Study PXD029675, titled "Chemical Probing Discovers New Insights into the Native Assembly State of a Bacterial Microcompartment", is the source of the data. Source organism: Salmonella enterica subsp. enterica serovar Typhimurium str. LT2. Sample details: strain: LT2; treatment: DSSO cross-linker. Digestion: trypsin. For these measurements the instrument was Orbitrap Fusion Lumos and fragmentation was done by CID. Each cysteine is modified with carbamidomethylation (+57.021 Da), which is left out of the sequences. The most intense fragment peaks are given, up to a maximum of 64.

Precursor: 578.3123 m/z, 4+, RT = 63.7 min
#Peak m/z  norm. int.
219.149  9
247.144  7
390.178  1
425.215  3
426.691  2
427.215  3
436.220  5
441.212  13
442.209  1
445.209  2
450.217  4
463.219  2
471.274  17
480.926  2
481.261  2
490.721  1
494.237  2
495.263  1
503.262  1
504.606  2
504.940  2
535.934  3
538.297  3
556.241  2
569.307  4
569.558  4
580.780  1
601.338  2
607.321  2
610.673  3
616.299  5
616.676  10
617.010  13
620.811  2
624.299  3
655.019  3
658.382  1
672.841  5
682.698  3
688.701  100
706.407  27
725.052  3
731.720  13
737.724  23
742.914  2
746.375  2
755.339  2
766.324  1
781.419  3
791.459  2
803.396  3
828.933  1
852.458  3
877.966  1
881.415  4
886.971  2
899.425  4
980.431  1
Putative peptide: VFTDEHGLPLVLHAGSVLSYR
Posterior probability: 99%
Molecular formula: C106H164N28O30
Mass error: +1.4 ppm
Backbone bonds with an ion: 12 of 20
Observed mass: 2309.220 Da
Cleavage: one end was not made by the enzyme
Residues whose order the peaks leave open: E5-H6, G7-L8, P9-L10, V11-L12, G15-V17, S19-R21
Matched peaks: 688.70: y19^3+, 706.41: y13^2+, 737.72: y20^3+, 471.27: y13^3+, 617.01: y17^3+ 13C, 441.21: b8-H2O^2+, 616.68: y17^3+, 219.15: a2, 247.14: b2, 450.22: b8^2+, 881.42: b8-H2O, 899.43: b8, 538.30: y4, 852.46: y8, 425.22: y3, 781.42: y7, 655.02: y18^3+, 791.46: y15^2+, 463.22: b4, 445.21: b4-H2O, 886.97: b17^2+, 601.34: y11^2+, 877.97: b17-H2O^2+, 495.26: y9^2+